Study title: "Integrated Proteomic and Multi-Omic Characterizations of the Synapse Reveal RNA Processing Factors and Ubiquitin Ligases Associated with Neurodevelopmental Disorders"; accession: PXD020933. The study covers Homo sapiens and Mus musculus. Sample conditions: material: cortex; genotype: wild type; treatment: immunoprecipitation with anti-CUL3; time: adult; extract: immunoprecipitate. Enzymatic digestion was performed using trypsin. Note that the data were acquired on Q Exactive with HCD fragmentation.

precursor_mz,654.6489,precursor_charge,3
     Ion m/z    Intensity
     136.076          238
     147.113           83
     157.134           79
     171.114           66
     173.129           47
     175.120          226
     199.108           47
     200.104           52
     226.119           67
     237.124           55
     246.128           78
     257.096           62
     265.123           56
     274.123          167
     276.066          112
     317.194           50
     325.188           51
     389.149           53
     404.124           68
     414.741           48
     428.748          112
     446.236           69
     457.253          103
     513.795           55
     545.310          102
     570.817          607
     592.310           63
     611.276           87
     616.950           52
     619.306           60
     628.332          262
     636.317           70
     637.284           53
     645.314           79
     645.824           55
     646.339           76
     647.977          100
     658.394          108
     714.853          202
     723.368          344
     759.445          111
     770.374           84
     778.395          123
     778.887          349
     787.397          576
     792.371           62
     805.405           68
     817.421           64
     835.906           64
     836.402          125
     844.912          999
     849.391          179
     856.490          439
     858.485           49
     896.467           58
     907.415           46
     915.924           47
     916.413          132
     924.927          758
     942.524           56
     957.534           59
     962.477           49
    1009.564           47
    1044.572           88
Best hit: IC[Carbamidomethyl]DQW[Trp->Kynurenin]DNLGSLTHSRR
Probability correct: 90%
Modified residues: carbamidomethylation on C2 and oxidation to kynurenine on W5 | Molecular formula: C80H128N28O28S | Precursor mass error: +3.8 ppm | Matched intensity: 63% | Cleavages seen: 9 of 15 | Precursor neutral mass: 1960.925 Da
What each peak is:
171.114 → LG internal
175.120 → y1
246.128 → a2
274.123 → b2
276.066 → C[Carbamidomethyl]D internal
389.149 → b3
404.124 → C[Carbamidomethyl]DQ internal
457.253 → y8 2+
513.795 → y9 2+
570.817 → y10 2+
616.950 → y15 3+
628.332 → y11 2+
714.853 → y12-NH3 2+
723.368 → y12 2+
778.395 → y13-H2O 2+
778.887 → y13-NH3 2+
787.397 → y13 2+
835.906 → y14-H2O 2+
836.402 → y14-NH3 2+
844.912 → y14 2+
896.467 → y8-NH3
915.924 → y15-H2O 2+
916.413 → y15-NH3 2+
924.927 → y15 2+
1009.564 → y9-NH3